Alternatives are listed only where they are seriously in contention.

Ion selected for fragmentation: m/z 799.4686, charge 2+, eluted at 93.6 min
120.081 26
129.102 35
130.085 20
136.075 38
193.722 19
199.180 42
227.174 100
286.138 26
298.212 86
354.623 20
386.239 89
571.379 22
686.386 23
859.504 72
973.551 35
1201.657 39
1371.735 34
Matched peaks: 120.081 [imm. F]; 129.102 [y1-H2O]; 130.085 [y1-NH3]; 199.180 [a2]; 227.174 [b2]; 286.138 [internal AVD]; 298.212 [b3]; 386.239 [y4]; 686.386 [y13(2+)]; 859.504 [y8]; 973.551 [y9]; 1201.657 [y11]
Top candidate: IIAVDINPTKFPAAK - 0.90
Modifications: none
Elemental formula: C75H124N18O20
Precursor mass error: -0.8 ppm
Explained intensity: 82%
Cleavages seen: 6 of 14
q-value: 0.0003
Protein's organism: Chlamydomonas reinhardtii
Order not shown by the fragments: D5-I6, P8-F11, P12-K15

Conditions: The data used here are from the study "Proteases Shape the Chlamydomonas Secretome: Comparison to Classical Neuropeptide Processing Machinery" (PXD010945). In terms of species, the sample is from Chlamydomonas reinhardtii. The proteins were cleaved with trypsin. Measurements were performed with Orbitrap Fusion as the instrument.